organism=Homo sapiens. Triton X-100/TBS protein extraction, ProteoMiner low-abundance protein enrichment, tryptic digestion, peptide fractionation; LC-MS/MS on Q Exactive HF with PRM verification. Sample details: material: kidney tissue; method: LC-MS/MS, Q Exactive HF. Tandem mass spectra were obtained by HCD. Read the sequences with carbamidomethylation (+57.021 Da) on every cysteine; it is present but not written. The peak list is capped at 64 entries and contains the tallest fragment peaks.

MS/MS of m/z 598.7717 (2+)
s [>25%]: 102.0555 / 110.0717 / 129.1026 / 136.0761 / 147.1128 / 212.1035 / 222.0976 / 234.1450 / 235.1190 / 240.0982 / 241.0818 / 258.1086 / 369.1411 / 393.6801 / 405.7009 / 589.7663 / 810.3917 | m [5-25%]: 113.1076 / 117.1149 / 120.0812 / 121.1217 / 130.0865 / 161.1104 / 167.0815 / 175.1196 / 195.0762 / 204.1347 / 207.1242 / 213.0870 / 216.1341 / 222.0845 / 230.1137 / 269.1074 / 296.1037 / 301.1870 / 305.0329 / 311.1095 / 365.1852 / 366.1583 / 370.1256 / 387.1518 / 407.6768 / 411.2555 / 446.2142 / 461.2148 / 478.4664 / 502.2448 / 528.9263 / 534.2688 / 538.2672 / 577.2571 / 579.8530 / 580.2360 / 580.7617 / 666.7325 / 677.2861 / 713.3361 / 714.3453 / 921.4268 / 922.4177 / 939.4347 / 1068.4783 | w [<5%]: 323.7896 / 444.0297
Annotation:
- 147.11: y1
- 234.15: y2
- 365.19: y3
- 502.24: y4
- 713.34: y6
- 810.39: y7
- 405.70: y7^2+
- 939.43: y8
- 1068.48: y9
- 258.11: b2
- 387.15: b3
- 129.10: y1-H2O
- 130.09: y1-NH3
- 216.13: y2-H2O
- 921.43: y8-H2O
- 922.42: y8-NH3
- 461.21: y8-H2O^2+
- 240.10: b2-H2O
- 241.08: b2-NH3
- 369.14: b3-H2O
- 370.13: b3-NH3
- 580.24: b5-H2O
- 677.29: b6-H2O
- 407.68: b7-H2O^2+
- 230.11: a2
- 589.77: prec-H2O^2+
- 207.12: PH-CO internal
- 212.10: PN internal
- 235.12: PH internal
- 269.11: HM internal
- 366.16: PHM internal
- 446.21: PNPH internal
- 577.26: PNPHM internal
- 102.06: immonium E
- 110.07: immonium H
Best match: QEEPNPHMSK (99%)
Chemical formula: C49H77N15O18S